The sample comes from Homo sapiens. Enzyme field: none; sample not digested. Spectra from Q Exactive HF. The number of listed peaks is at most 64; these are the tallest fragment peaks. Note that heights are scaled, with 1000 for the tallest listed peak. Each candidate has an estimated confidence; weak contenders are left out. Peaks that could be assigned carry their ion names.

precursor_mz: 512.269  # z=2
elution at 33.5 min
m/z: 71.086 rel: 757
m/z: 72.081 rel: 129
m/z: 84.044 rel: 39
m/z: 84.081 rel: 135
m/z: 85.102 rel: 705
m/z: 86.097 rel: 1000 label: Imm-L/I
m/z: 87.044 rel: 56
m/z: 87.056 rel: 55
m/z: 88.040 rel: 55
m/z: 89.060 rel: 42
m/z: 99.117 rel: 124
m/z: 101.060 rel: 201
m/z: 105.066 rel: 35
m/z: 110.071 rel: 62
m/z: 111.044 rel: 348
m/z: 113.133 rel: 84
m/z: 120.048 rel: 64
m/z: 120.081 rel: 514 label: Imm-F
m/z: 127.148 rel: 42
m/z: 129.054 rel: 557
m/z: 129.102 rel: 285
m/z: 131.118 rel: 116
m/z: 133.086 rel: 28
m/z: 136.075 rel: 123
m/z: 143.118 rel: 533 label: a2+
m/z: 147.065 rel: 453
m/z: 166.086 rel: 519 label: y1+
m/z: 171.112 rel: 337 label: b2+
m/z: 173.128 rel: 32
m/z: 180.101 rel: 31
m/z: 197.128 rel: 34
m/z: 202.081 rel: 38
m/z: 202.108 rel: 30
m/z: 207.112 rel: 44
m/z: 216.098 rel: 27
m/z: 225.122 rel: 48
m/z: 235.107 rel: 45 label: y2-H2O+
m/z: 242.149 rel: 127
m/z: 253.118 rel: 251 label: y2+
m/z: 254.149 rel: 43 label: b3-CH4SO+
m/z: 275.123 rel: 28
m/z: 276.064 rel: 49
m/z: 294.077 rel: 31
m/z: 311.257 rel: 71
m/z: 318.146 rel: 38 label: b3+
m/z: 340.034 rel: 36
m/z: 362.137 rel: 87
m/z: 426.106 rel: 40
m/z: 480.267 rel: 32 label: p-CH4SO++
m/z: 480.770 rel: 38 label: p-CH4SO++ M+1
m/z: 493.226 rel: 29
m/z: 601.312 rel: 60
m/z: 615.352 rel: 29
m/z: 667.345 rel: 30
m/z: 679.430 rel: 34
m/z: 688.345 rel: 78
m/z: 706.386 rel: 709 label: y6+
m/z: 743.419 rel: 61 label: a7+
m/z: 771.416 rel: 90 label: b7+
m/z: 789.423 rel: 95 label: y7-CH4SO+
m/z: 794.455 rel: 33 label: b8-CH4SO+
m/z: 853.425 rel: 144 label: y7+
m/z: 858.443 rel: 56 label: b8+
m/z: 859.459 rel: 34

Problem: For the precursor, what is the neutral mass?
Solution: The expression (m/z − 1.00728) × 2 evaluates to 1022.523 Da.

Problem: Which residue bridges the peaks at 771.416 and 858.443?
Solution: Peak-to-peak difference 87.027; matches serine (S), residue mass 87.032.

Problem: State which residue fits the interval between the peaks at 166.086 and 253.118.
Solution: It works out to 87.032, which fits serine (S) (residue mass 87.032).

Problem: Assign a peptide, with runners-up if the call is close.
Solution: GLM(+15.99)PRSLSF
How sure: 0.95

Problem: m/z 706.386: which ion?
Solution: m/z 706.386 is assigned as y6+, that is, the last 6 residues (PRSLSF), charge 1+.

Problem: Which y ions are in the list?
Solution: y1, y2, y6 and y7.

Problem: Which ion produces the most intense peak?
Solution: The peak at m/z 86.097 is the ion Imm-L/I, which here means the immonium ion of leucine or isoleucine.